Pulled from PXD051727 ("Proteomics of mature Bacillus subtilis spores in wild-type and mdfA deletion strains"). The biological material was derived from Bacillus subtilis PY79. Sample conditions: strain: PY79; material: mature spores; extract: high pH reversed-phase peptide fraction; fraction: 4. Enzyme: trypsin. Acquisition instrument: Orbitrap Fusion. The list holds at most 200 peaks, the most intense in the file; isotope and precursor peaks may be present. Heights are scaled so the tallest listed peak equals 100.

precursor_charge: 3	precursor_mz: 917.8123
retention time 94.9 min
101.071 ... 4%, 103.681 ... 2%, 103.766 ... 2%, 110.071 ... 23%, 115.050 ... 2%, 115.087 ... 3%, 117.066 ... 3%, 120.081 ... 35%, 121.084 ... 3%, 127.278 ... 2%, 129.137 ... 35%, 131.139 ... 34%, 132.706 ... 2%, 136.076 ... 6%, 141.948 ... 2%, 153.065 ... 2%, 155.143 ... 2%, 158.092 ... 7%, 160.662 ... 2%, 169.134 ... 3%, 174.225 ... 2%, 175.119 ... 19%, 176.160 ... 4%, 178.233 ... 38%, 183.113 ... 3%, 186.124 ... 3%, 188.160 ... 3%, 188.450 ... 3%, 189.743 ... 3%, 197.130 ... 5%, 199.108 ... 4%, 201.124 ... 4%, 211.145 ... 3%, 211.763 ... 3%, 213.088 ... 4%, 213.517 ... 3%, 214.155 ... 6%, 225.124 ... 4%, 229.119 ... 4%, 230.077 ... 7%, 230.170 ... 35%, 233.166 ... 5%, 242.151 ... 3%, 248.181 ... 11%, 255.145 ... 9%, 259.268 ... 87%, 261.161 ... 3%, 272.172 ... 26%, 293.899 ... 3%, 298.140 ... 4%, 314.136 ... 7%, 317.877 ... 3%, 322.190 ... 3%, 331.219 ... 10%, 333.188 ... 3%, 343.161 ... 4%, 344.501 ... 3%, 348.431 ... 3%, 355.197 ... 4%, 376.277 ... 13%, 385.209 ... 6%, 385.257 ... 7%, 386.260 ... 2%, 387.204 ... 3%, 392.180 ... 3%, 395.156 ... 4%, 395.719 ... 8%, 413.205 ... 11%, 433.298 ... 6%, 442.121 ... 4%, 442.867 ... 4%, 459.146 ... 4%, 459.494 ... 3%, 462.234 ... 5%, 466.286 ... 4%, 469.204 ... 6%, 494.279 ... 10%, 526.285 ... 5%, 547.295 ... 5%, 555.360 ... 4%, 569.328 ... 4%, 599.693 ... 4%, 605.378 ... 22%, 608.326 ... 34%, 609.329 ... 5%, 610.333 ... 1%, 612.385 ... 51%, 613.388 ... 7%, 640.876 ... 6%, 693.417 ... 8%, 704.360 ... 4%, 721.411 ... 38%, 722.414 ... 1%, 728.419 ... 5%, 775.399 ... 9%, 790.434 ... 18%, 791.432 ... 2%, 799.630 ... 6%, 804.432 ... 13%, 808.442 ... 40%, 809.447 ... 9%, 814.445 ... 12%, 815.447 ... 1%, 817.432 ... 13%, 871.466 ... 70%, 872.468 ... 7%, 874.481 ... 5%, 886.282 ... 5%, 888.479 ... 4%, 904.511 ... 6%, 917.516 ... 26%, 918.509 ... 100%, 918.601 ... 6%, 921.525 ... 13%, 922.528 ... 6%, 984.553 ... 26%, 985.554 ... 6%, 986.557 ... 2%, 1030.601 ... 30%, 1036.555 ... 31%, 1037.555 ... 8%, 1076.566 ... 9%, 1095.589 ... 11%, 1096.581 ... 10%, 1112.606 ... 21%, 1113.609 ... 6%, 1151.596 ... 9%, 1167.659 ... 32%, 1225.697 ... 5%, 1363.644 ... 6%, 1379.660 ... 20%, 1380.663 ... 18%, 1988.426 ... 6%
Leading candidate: (tmt)-TYNLSLDNGGDFIQIGSDGGLLPR
Est. probability: 99%
Formula: C118[13C]4H192N31[15N]O40 | Theoretical neutral mass: 2750.4078 Da | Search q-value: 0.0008 | Protein: Laccase (cotA, P07788) | Location: 262-285 | Observed mass: 2750.415 Da | Residues the ladder does not order: N8-D11, S17-D18, G20-L21
Ion assignments: 101.071 (imm(Q)) | 115.050 (int(GG)) | 120.081 (imm(F)) | 121.084 (imm(F) M+1) | 129.137 (reporter) | 131.139 (reporter) | 136.076 (imm(Y)) | 158.092 (y1-NH3) | 175.119 (y1) | 183.113 (int(LS-H2O)) | 201.124 (int(LS)) | 211.145 (int(LP)) | 214.155 (int(IQ-CO)) | 229.119 (int(LD)) | 230.077 (int(DN)) | 230.170 (cleaved tag) | 233.166 (int(FI-CO)) | 242.151 (int(IQ)) | 255.145 (y2-NH3) | 261.161 (int(FI)) | 272.172 (y2) | 331.219 (b1) | 343.161 (int(LDN)) | 385.257 (y3) | 386.260 (y3 M+1) | 466.286 (a2) | 494.279 (b2) | 555.360 (y5) | 608.326 (b3) | 609.329 (b3 M+1) | 610.333 (b3 M+2) | 612.385 (y6) | 613.388 (y6 M+1) | 693.417 (a4) | 721.411 (b4) | 722.414 (b4 M+1) | 790.434 (b5-H2O) | 791.432 (b5-H2O M+1) | 808.442 (b5) | 809.447 (b5 M+1) | 814.445 (y8) | 815.447 (y8 M+1) | 871.466 (y9) | 872.468 (y9 M+1) | 921.525 (b6) | 922.528 (b6 M+1) | 984.553 (y10) | 985.554 (y10 M+1) | 986.557 (y10 M+2) | 1036.555 (b7) | 1037.555 (b7 M+1) | 1095.589 (y11-NH3) | 1112.606 (y11) | 1113.609 (y11 M+1) | 1225.697 (y12) | 1379.660 (b11) | 1380.663 (b11 M+1)